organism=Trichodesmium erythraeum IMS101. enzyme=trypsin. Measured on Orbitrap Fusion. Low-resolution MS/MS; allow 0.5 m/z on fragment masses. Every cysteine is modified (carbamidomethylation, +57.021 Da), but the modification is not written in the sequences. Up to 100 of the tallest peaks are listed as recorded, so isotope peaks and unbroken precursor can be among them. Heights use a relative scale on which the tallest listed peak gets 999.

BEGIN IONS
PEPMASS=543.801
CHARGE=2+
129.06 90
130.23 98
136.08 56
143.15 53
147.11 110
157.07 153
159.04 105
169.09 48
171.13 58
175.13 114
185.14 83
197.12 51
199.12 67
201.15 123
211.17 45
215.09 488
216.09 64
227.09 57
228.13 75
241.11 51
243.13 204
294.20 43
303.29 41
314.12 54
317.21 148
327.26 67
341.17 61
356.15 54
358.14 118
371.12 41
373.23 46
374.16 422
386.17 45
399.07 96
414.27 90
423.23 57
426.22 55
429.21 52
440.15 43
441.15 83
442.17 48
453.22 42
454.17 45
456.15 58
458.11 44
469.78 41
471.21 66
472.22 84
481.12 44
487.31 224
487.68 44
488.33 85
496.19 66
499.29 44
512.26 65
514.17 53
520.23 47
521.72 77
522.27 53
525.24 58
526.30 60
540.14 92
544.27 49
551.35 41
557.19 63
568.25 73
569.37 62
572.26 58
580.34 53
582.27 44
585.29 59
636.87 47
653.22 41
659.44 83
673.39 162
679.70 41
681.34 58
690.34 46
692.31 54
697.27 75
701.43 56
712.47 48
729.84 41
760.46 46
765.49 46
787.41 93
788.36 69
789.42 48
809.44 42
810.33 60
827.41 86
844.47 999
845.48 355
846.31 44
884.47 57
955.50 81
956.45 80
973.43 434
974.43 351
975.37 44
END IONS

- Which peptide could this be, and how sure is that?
  IEGNWLGGIK
Match probability: 99%

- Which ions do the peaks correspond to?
  * 129.06 = y1-H2O
* 147.11 = y1
* 159.04 = W immonium
* 215.09 = a2
* 243.13 = b2
* 317.21 = y3
* 374.16 = y4
* 386.17 = a4
* 414.27 = b4
* 487.31 = y5
* 582.27 = b5-H2O
* 673.39 = y6
* 787.41 = y7
* 809.44 = b8-H2O
* 810.33 = b8-NH3
* 827.41 = b8
* 844.47 = y8
* 845.48 = y8 13C
* 955.50 = y9-H2O
* 973.43 = y9

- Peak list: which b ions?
  b2, b4 and b8.

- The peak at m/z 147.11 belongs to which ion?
  The peak at m/z 147.11 belongs to y1, i.e. the last residue (K), charge 1+.

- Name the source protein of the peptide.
  Uncharacterized protein (Tery_3104, Q10ZT7), residues 109 to 118.